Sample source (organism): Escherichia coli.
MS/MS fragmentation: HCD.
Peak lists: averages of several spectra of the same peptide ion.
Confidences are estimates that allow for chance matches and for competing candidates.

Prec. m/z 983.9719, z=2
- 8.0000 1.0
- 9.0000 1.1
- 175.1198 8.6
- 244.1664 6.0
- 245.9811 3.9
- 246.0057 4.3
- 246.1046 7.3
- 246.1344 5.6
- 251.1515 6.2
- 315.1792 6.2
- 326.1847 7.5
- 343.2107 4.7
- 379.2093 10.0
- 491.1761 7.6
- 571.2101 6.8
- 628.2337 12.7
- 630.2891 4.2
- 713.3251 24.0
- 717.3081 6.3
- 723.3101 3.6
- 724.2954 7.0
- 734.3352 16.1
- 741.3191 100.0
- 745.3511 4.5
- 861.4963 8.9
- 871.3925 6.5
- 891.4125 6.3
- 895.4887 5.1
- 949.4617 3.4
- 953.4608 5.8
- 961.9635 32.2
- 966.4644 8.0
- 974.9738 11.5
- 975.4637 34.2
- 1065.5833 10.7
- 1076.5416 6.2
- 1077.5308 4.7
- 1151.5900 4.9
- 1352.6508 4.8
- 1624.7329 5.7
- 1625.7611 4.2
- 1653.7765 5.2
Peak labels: [(175.1198, "y1 +R"), (343.2107, "y3 +PA"), (1076.5416, "y10"), (1352.6508, "y12 +FE"), (745.3511, "y13²⁺ +H"), (315.1792, "b3 +TGR"), (891.4125, "b7"), (1624.7329, "b14"), (326.1847, "y3-NH3"), (974.9738, "precursor-H2O²⁺"), (975.4637, "precursor-NH3²⁺"), (1077.5308, "y10 isotope"), (1625.7611, "b14 isotope")]
Top candidate: TGRYHFEQSSTTTQPAR [90%]
Modified residues: none
Chemical formula: C83H127N27O29
Monoisotopic mass: 1965.9293 Da
Explained intensity: 25%
Backbone bonds with an ion: 6 of 16
Protein match: Cytochrome bd-I ubiquinol oxidase subunit 1 (cydA, P0ABJ9)
Organism: Escherichia coli